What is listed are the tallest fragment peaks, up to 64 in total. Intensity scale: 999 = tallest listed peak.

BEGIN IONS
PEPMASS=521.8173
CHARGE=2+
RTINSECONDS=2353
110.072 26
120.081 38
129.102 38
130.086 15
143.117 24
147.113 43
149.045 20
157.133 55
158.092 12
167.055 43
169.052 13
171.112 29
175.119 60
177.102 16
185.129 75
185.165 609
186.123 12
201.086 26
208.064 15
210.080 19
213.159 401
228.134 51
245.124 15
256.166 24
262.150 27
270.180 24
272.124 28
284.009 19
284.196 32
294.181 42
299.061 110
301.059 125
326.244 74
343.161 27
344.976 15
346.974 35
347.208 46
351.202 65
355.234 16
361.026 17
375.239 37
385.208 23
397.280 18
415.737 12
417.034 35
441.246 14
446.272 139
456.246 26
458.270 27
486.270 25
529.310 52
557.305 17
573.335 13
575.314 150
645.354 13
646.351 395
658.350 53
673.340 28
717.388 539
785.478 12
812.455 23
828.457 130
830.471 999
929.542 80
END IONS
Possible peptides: {"IVLAAQ[+0.9840]AISR": "99%"}
Chemical formula: C46H83N13O14 | Theoretical neutral mass: 1041.6182 Da | Explained intensity: 74% | Protein: Translation initiation factor eIF2B subunit delta (EIF2B4, Q9UI10) | Position in protein: 312-321 | Species: Homo sapiens | Observed mass: 1041.620 Da
Peak annotations:
mz,ion
157.133,internal-LA-CO
158.092,y1-NH3
175.119,y1
185.129,internal-LA
185.165,a2
201.086,internal-AQ[+0.9840]
213.159,b2
245.124,y2-NH3
256.166,internal-LAA
262.150,y2
272.124,internal-AAQ[+0.9840]
284.196,internal-VLA
326.244,b3
343.161,internal-AAQ[+0.9840]A
355.234,internal-VLAA
385.208,internal-LAAQ[+0.9840]
397.280,b4
415.737,y8++
446.272,y4
557.305,y5-H2O
575.314,y5
646.351,y6
717.388,y7
812.455,y8-H2O
830.471,y8
929.542,y9

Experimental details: Sample source (organism): Homo sapiens. Digestion: trypsin. Fragment ions were generated by HCD.